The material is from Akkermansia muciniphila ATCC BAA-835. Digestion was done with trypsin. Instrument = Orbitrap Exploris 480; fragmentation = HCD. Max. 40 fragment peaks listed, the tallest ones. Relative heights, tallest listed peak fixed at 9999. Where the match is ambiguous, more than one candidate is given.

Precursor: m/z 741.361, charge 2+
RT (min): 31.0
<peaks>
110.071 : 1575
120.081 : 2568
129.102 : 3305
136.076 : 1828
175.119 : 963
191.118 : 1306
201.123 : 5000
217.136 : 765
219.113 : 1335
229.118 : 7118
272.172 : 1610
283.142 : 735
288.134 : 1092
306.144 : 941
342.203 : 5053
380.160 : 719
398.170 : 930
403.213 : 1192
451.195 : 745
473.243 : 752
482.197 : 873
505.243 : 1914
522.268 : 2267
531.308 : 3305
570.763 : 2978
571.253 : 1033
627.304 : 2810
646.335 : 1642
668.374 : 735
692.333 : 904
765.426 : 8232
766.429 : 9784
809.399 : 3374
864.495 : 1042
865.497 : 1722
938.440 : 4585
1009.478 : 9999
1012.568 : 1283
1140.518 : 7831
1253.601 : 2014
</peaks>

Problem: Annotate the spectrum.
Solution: 136.08 -> imm. Y, 175.12 -> y1, 201.12 -> a2, 229.12 -> b2, 272.17 -> y2, 342.20 -> b3, 403.21 -> y3, 473.24 -> b4, 505.24 -> y8^2, 531.31 -> y4, 570.76 -> y9^2, 627.30 -> y10^2, 646.34 -> y5, 809.40 -> y6, 938.44 -> y7, 1009.48 -> y8, 1140.52 -> y9, 1253.60 -> y10

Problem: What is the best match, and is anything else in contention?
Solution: DLLMAEYDKMPR [secure, 99%]
Apparently also in the isolation window: AFSYFVPPQAQPK/2 at m/z 740.38, with 219.11 -> b2, 306.14 -> b3, 668.37 -> y6, 765.43 -> y7, 864.50 -> y8